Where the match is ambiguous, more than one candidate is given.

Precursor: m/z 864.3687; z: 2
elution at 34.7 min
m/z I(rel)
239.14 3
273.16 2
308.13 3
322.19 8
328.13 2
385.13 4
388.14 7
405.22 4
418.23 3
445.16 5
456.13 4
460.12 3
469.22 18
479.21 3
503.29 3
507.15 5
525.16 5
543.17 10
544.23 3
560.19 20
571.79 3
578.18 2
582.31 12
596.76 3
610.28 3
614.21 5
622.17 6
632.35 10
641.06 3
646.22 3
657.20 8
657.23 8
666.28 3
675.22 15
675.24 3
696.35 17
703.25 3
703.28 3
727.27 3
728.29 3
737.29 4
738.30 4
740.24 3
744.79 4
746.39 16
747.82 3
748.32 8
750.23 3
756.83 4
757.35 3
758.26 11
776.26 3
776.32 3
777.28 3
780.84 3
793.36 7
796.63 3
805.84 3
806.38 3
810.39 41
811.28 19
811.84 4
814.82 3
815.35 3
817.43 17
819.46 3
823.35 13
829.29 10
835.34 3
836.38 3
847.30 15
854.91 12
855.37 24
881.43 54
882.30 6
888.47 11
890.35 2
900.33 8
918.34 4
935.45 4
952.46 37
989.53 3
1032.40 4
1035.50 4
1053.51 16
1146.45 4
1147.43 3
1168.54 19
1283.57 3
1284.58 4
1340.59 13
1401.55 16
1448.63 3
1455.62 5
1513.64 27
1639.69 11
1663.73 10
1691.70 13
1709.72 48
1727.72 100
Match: SQGDGDDTAANNIM(+15.99)FR [very high]
Elemental formula: C68H106N22O29S | Calculated monoisotopic mass: 1726.7217 Da | Precursor error: +0.7 ppm | Precursor neutral mass: 1726.723 Da | Stretches of unproven order: S1-Q2, F15-R16
Marked peaks: 1727.72 prec, 881.43 y7, 810.39 y6, 952.46 y8, 855.37 prec-18^2+, 560.19 b6, 1168.54 y10, 469.22 y3, 696.35 y5, 817.43 y7-64, 746.39 y6-64, 1053.51 y9, 675.22 b7, 847.30 b9, 1340.59 y12, 582.31 y4, 888.47 y8-64, 758.26 b8-18, 543.17 b6-17, 829.29 b9-18, 632.35 y5-64, 900.33 b10-18, 657.20 b7-18, 322.19 y2, 748.32 y14-17^2+, 388.14 b4, 793.36 y6-17, 445.16 b5, 1455.62 y13, 1284.58 y11 iso1, 811.84 y15-18^2+, 1035.50 y9-18, 918.34 b10, 405.22 y3-64, 1032.40 b11, 935.45 y8-17, 756.83 y14^2+, 1146.45 b12, 776.26 b8, 1448.63 y14-64, 1283.57 y11, 747.82 y14-18^2+, 890.35 a10

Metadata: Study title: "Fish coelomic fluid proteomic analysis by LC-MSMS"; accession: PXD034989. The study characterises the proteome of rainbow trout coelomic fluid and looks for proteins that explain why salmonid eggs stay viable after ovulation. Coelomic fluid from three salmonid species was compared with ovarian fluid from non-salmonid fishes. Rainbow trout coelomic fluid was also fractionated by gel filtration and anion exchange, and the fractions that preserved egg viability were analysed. The digesting enzyme was trypsin. Analysis was carried out on timsTOF Pro.